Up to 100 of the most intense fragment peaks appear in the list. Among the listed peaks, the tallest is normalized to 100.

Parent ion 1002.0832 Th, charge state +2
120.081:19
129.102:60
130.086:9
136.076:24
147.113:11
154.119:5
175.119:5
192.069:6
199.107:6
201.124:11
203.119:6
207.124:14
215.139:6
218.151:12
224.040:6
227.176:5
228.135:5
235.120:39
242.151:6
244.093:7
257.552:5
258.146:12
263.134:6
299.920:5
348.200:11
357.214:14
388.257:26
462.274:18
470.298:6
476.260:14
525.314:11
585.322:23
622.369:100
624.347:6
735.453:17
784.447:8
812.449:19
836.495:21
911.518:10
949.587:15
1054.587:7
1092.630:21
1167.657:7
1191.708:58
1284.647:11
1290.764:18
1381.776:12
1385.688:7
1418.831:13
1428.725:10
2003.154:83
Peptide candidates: {"KLDLDQVVE[+14.0157]LTLPHLQK": 0.90}
Formula: C91H155N23O27
Error: +2.8 ppm
Backbone bonds with an ion: 13 of 16
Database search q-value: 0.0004
Measured neutral mass: 2002.152 Da
Order not fixed by the main ion series: K1-D3, L15-Q16
Fragment annotation:
- 622.369: y5
- 2003.154: parent
- 129.102: y1-H2O
- 1191.708: y10
- 235.120: int(PH)
- 388.257: y3
- 585.322: b5
- 836.495: y7
- 1092.630: y9
- 812.449: b7
- 1290.764: y11
- 735.453: y6
- 949.587: y8
- 357.214: b3
- 476.260: int(PHLQ)
- 207.124: int(PH-CO)
- 1418.831: y12
- 1381.776: b12
- 258.146: y2-NH3
- 147.113: y1
- 348.200: int(LPH)
- 525.314: y4
- 911.518: b8
- 130.086: y1-NH3
- 1054.587: b9
- 1167.657: b10
- 244.093: int(DQ)
- 215.139: int(LT)
- 242.151: int(LQ)
- 470.298: b4
- 228.135: int(QV)

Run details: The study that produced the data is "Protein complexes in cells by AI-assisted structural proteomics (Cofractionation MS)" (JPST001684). Sample source (organism): Bacillus subtilis subsp. subtilis str. 168. Digestion of the proteins employed trypsin. Tandem mass spectra were obtained on Q Exactive.